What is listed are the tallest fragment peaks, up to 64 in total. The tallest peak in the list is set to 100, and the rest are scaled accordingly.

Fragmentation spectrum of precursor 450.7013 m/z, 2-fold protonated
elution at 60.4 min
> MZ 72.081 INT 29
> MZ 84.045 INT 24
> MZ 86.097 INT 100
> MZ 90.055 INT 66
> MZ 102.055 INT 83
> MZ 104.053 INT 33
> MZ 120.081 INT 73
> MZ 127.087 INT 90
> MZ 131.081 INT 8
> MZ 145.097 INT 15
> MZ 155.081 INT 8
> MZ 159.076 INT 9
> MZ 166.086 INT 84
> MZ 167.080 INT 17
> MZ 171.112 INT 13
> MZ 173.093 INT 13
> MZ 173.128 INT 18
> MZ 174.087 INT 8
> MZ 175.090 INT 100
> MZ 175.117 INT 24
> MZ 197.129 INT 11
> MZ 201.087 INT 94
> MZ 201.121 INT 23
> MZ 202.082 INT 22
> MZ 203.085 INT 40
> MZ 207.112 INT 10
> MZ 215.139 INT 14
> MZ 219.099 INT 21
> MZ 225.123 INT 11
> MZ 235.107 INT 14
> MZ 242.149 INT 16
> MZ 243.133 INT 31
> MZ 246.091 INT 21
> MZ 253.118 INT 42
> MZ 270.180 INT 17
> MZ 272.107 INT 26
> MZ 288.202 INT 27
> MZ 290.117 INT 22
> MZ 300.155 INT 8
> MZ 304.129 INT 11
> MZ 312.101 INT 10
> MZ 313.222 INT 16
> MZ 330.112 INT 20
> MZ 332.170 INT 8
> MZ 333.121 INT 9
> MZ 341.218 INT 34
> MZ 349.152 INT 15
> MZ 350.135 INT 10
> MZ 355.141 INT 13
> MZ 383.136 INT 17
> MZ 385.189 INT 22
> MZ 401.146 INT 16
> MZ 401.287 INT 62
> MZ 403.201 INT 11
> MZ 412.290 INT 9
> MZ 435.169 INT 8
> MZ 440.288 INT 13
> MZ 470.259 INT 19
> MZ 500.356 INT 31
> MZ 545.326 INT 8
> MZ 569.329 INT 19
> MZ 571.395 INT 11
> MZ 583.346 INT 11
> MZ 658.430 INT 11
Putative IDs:
1. AMSIMNSF | 98%
Modified residues: none; Molecular formula: C38H61N9O12S2; Error: -0.1 ppm; Matched intensity: 35%; Bond coverage: 5 of 7; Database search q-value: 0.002; Source protein: Histone H2B (PSYICH_LOCUS11340, A0A9P0D4R6); Location: 71-78; Protein's organism: Psylliodes chrysocephalus; Precursor neutral mass: 899.388 Da; Specificity: one end was not made by the enzyme; Stretches of unproven order: A1-M2, M5-N6
Assigned peaks:
- y1, 166.086
- y2, 253.118
- b2, 203.085
- b3, 290.117
- b4, 403.201
- y2-H2O, 235.107
- y3-H2O, 349.152
- y3-NH3, 350.135
- b3-H2O, 272.107
- b4-H2O, 385.189
- a2, 175.090
- int MNS, 333.121
- imm(L/I), 86.097
- imm(M), 104.053
- imm(F), 120.081

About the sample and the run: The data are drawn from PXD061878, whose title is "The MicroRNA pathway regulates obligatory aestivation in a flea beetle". The biological source of the sample is Psylliodes chrysocephalus. Experimental condition: material: whole body, adult females (pool of 4). The peptides come from proteins digested with trypsin. Peptides were fragmented with HCD and the spectra were recorded on Q Exactive.